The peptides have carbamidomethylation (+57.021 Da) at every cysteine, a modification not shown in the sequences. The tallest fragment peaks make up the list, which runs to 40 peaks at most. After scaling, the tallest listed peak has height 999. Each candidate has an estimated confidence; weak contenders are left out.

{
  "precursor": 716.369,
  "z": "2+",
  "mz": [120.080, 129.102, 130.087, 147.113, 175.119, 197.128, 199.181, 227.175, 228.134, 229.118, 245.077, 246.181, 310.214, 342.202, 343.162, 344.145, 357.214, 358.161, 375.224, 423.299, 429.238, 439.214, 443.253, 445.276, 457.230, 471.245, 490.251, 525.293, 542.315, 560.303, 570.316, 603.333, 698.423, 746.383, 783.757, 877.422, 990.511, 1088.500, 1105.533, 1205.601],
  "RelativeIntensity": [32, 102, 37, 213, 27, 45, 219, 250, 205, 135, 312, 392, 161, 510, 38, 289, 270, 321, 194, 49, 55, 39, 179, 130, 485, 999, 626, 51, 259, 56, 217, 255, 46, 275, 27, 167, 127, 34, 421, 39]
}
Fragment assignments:
| m/z | ion |
|---|---|
| 1105.533 | y9 |
| 746.383 | y6 |
| 147.113 | y1 |
| 228.134 | b3 |
| 877.422 | y7 |
| 445.276 | y4 |
| 990.511 | y8 |
| 129.102 | y1-H2O |
| 560.303 | y5 |
| 439.214 | y7++ |
| 130.087 | y1-NH3 |
| 1088.500 | y9-NH3 |
Best candidate: GGLVDLMWDGQLK
ID confidence: secure
Modifications: none; Elemental formula: C64H102N16O19S; Theoretical neutral mass: 1430.7228 Da; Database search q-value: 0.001; Order taken from the database: G1-L3, G10-L12

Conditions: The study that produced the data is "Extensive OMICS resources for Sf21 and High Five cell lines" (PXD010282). The study covers Spodoptera frugiperda and Trichoplusia ni. Recorded for this sample: strain: High Five; material: cells; extract: tryptic peptides, high pH reversed-phase prefractionated; method: MaxQuant Andromeda peak list, HCD FTMS. Cleavage enzyme: trypsin. Fragments with a clear isotope pattern were recalculated as singly charged ions.